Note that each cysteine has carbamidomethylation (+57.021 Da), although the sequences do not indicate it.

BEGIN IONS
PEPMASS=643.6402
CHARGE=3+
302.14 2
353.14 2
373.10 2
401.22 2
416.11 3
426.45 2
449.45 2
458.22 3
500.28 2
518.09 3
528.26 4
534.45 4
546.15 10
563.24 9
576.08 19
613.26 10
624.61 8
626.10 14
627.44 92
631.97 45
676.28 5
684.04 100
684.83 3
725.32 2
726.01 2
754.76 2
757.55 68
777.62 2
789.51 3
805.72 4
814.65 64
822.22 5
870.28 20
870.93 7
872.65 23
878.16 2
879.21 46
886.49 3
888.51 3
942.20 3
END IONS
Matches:
- GDENFIADGLSFEQMKK, probability 0.90
Molecular formula: C84H129N21O29S
Mass error: +0.1 ppm
Share of listed intensity explained: 69%
Protein match: Glycine--tRNA ligase (glyQS, A6QHA8)
Protein's organism: Staphylococcus aureus
Annotated peaks: 302.14 b_3, 416.11 b_4, 449.45 y_7++, 546.15 b_5-NH3, 563.24 b_5, 627.44 y_11++, 676.28 b_6, 684.04 y_12++, 757.55 y_13++, 814.65 y_14++, 870.28 y_15-H2O++ or y_15-NH3++, 879.21 y_15++

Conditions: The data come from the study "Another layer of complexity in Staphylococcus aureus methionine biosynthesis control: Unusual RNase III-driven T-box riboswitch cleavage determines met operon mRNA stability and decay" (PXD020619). The sample derives from Staphylococcus aureus subsp. aureus str. Newman. Sample details: strain: Newman; material: cells; medium: chemically defined medium without methionine; treatment: methionine addition after methionine deprivation; dose: 10 mM methionine. Proteins were digested with trypsin. Expect fragment mass errors of up to 0.5 m/z.